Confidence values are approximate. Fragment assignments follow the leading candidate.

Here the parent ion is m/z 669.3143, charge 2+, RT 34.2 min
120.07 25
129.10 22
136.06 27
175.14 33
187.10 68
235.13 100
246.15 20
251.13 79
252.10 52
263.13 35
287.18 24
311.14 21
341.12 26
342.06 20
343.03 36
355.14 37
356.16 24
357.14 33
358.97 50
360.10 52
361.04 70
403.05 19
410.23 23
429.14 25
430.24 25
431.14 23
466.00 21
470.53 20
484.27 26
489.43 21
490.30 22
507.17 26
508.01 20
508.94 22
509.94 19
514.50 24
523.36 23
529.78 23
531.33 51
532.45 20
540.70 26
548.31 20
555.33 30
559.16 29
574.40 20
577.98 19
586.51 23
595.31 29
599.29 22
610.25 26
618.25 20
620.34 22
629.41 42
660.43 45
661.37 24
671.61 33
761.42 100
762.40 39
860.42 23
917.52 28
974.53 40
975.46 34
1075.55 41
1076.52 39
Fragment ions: y(1) +R (175.14) | y(4) +QEV (531.33) | y(6) +TE (761.42) | y(7) +V (860.42) | y(8) +G (917.52) | y(9) +G (974.53) | y(10) +T (1075.55) | b(2) +MM (263.13) | a(2) (235.13) | y(4) iso1 (532.45) | y(6) iso1 (762.40)
Interpretation: MMTGGVTEQEVR
Conf.: 0.99
PTMs: none | Molecular formula: C53H92N16O20S2 | Monoisotopic mass: 1336.6115 Da | Error: +1.9 ppm | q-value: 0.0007 | From protein: Carbamoyl phosphate synthase large chain (carB, A0A7Y7QRS0) | Location: 529-540 | Order taken from the database: T7-E8, Q9-V11

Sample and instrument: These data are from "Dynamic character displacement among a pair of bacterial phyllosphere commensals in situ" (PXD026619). Species listed for the study: Rhizobium sp. Leaf68 and Sphingomonas sp. Leaf257. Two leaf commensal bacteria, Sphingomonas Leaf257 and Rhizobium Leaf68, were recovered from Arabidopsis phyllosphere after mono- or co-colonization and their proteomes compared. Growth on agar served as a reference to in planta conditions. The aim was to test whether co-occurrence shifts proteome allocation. enzyme=trypsin. Tandem mass spectra were obtained on Orbitrap Fusion by means of HCD fragmentation. MS2 resolution: low (0.5 m/z tolerance).